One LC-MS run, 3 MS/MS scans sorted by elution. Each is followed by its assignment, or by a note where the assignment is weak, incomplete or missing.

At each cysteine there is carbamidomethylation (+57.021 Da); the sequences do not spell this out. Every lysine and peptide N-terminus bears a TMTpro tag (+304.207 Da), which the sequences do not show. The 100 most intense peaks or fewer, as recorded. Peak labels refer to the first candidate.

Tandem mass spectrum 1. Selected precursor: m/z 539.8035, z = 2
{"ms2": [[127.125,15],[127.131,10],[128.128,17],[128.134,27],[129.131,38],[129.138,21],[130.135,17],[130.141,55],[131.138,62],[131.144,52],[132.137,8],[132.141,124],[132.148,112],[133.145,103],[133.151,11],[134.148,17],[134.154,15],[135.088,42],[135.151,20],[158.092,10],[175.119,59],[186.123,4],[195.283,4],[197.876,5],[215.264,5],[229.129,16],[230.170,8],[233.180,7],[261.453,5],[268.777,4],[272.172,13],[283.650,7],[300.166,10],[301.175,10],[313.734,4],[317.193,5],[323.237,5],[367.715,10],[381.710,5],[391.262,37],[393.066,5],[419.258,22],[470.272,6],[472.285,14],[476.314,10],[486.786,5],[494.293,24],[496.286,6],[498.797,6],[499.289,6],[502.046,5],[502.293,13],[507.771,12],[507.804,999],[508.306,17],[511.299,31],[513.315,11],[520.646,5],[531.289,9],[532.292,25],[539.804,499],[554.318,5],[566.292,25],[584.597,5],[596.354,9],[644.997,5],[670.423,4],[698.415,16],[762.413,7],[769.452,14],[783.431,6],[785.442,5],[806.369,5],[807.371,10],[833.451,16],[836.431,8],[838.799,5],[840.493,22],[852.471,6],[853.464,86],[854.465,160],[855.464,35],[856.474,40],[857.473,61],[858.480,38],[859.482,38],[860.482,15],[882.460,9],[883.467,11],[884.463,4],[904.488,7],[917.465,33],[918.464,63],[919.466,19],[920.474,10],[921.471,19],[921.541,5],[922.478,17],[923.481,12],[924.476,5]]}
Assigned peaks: 175.119 y1, 317.193 y3, 513.315 y5, 419.258 b1, 566.292 b2, 762.413 b4, 833.451 b5, 904.488 b6, 158.092 y1-NH3, 229.129 y2-NH3, 300.166 y3-NH3, 496.286 y5-NH3, 596.354 y6-CH4SO, 502.293 b2-CH4SO, 698.415 b4-CH4SO, 769.452 b5-CH4SO, 840.493 b6-CH4SO, 391.262 a1, 507.804 prec-CH4SO^2+, 531.289 prec-NH3^2+, 539.804 prec^2+, 127.125 reporter ion, 127.131 reporter ion, 128.128 reporter ion, 128.134 reporter ion, 129.131 reporter ion, 129.138 reporter ion, 130.135 reporter ion, 130.141 reporter ion, 131.138 reporter ion, 131.144 reporter ion, 132.137 reporter ion, 132.141 reporter ion, 132.148 reporter ion, 133.145 reporter ion, 133.151 reporter ion, 134.148 reporter ion, 134.154 reporter ion, 135.151 reporter ion, 508.306 prec-CH4SO^2+ iso1
Suggested sequence: NM[Oxidation]PVAAR
Chance of being right: 0.70
Runners-up: other, probability 0.30

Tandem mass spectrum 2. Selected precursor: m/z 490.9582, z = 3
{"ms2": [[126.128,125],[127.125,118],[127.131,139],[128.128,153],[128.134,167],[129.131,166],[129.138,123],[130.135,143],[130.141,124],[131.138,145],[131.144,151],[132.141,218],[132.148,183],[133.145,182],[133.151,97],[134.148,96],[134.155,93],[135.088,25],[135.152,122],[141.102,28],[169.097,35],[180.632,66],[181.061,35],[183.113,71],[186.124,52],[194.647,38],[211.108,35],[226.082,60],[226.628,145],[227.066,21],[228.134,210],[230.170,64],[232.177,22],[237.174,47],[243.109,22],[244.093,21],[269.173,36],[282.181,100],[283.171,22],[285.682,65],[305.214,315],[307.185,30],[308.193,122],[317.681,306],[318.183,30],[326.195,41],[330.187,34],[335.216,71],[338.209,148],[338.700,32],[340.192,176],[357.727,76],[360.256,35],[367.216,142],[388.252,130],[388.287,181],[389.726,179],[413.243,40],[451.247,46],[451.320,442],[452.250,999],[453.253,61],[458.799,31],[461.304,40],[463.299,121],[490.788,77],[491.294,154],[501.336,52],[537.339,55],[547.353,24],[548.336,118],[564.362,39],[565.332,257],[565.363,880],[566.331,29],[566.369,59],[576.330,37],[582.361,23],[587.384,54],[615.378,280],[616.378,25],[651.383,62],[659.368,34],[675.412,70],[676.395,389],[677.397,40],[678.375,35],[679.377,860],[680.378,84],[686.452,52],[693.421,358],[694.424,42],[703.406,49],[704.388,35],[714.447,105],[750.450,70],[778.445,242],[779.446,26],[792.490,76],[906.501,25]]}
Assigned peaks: 451.320 y1, 565.363 y2, 693.421 y3, 792.490 y4, 452.250 b1, 565.332 b2, 679.377 b3, 778.445 b4, 906.501 b5, 547.353 y2-H2O, 548.336 y2-NH3, 675.412 y3-H2O, 676.395 y3-NH3, 338.700 y3-NH3^2+, 501.336 b2-CH4SO, 615.378 b3-CH4SO, 714.447 b4-CH4SO, 537.339 a2, 651.383 a3, 750.450 a4, 228.134 int. LN, 243.109 int. QN, 305.214 intact tag, 126.128 reporter ion, 127.125 reporter ion, 127.131 reporter ion, 128.128 reporter ion, 128.134 reporter ion, 129.131 reporter ion, 129.138 reporter ion, 130.135 reporter ion, 130.141 reporter ion, 131.138 reporter ion, 131.144 reporter ion, 132.141 reporter ion, 132.148 reporter ion, 133.145 reporter ion, 133.151 reporter ion, 134.148 reporter ion, 134.155 reporter ion, 135.152 reporter ion, 453.253 b1 iso1, 566.331 b2 iso1, 566.369 y2 iso1, 616.378 b3-CH4SO iso1, 677.397 y3-NH3 iso1, 680.378 b3 iso1, 694.424 y3 iso1, 779.446 b4 iso1
Suggested sequence: M[Oxidation]LNVQNK
Chance of being right: 0.99
PTMs: oxidation on M1
Peptide ends: one end was not made by the enzyme

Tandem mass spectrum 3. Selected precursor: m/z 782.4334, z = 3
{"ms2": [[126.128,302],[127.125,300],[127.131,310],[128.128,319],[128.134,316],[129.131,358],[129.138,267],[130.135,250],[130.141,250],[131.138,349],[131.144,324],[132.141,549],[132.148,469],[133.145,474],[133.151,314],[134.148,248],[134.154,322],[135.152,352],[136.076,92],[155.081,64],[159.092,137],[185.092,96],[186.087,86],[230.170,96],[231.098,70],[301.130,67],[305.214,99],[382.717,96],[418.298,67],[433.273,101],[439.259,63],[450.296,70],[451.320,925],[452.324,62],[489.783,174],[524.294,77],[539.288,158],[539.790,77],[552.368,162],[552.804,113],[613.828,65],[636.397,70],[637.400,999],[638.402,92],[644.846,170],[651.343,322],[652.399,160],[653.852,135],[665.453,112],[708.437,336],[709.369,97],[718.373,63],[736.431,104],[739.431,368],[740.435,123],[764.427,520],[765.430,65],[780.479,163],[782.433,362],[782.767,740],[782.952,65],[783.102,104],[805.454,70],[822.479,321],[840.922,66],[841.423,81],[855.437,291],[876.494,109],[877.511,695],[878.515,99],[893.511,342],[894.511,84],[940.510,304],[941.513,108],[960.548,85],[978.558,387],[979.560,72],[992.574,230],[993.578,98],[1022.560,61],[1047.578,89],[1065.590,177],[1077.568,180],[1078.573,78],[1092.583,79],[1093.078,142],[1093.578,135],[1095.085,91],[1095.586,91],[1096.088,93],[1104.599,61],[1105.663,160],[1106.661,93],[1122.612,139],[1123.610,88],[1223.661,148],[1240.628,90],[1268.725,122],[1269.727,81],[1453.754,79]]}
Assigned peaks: 451.320 y1, 552.368 y2, 665.453 y3, 780.479 y4, 940.510 y5, 1077.568 y6, 539.288 y6^2+, 1240.628 y7, 652.399 b3, 739.431 b4, 893.511 b6, 992.574 b7, 1105.663 b8, 1268.725 b9, 840.922 b12^2+, 782.433 prec^3+, 136.076 Y immonium, 305.214 intact tag, 126.128 reporter ion, 127.125 reporter ion, 127.131 reporter ion, 128.128 reporter ion, 128.134 reporter ion, 129.131 reporter ion, 129.138 reporter ion, 130.135 reporter ion, 130.141 reporter ion, 131.138 reporter ion, 131.144 reporter ion, 132.141 reporter ion, 132.148 reporter ion, 133.145 reporter ion, 133.151 reporter ion, 134.148 reporter ion, 134.154 reporter ion, 135.152 reporter ion, 452.324 y1 iso1, 539.790 y6^2+ iso1, 740.435 b4 iso1, 782.767 prec^3+ iso1, 783.102 prec^3+ iso2, 841.423 b12^2+ iso1, 894.511 b6 iso1, 941.513 y5 iso1, 993.578 b7 iso1, 1078.573 y6 iso1, 1106.661 b8 iso1, 1269.727 b9 iso1
Suggested sequence: SFLSPGVIYHCDLTK
Chance of being right: 0.99
PTMs: only the fixed ones
From protein: Prolyl endopeptidase (Prep, Q9QUR6)
Residues: 400-414
Peptide ends: one end was not made by the enzyme

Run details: The sample was sourced from Mus musculus. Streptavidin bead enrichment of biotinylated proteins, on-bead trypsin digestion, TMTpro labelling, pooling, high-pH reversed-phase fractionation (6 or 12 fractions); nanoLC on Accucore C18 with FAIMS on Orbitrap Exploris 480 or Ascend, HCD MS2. Recorded for this sample: extract: streptavidin-enriched biotinylated proteins; fraction: fraction 10. Enzyme: trypsin. MS/MS fragmentation: HCD.